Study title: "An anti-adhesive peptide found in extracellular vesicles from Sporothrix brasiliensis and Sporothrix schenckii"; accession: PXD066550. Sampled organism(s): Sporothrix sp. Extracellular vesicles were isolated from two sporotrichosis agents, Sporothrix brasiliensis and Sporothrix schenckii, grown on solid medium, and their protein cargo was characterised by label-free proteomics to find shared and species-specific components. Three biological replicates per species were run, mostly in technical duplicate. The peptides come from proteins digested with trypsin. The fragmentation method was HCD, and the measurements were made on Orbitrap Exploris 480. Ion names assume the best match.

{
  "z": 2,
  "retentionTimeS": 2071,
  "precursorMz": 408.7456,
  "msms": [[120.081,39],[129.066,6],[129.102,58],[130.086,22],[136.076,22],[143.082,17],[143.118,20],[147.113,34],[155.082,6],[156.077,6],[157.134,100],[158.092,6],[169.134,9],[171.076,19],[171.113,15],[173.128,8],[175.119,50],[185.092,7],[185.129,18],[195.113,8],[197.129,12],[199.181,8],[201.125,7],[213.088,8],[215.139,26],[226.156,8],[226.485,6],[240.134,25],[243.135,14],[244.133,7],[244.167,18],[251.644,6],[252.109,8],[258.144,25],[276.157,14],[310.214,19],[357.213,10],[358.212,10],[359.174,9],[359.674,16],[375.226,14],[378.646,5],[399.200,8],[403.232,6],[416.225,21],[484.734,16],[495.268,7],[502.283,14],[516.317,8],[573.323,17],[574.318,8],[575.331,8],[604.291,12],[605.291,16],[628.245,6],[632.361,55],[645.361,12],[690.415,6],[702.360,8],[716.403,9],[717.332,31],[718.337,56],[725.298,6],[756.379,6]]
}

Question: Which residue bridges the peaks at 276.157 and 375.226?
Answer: Peak-to-peak difference 99.069; matches valine (V), residue mass 99.068.

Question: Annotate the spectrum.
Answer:
mz,ion
129.102,y1-H2O
130.086,y1-NH3
147.113,y1
157.134,a2
185.129,b2
258.144,y2-H2O
276.157,y2
357.213,y3-H2O
375.226,y3
575.331,y5
632.361,y6

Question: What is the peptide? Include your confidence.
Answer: {"ALGSLVEK": 0.98}

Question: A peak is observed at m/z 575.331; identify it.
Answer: m/z 575.331 is identified as y5, representing the last 5 residues (SLVEK), charge 1+.

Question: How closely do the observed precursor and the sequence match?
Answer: Compared with the calculated m/z (408.7449), the error amounts to +1.7 ppm.